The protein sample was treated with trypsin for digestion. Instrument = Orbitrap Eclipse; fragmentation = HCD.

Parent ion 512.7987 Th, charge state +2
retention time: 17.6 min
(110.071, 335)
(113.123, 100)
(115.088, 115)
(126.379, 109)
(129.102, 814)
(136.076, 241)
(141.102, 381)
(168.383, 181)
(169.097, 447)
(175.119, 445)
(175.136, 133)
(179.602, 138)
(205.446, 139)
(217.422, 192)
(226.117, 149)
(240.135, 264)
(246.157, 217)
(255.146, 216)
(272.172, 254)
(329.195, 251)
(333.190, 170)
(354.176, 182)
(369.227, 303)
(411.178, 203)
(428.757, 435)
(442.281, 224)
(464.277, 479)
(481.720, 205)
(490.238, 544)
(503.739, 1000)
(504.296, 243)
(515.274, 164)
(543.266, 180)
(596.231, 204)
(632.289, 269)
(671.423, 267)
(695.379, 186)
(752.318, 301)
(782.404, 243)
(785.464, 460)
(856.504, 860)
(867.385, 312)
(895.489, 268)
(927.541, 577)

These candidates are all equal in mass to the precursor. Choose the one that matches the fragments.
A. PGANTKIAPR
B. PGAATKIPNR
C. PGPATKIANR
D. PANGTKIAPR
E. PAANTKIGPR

Answer: E

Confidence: firm, 99%
Ions assigned: {"y8": 856.504, "y9": 927.541, "y9++": 464.277, "y7": 785.464, "b2": 169.097, "y1": 175.119, "y8++": 428.757, "a2": 141.102, "y6": 671.423, "b3": 240.135, "y2": 272.172, "y3": 329.195, "y4": 442.281, "y2-NH3": 255.146, "b4": 354.176}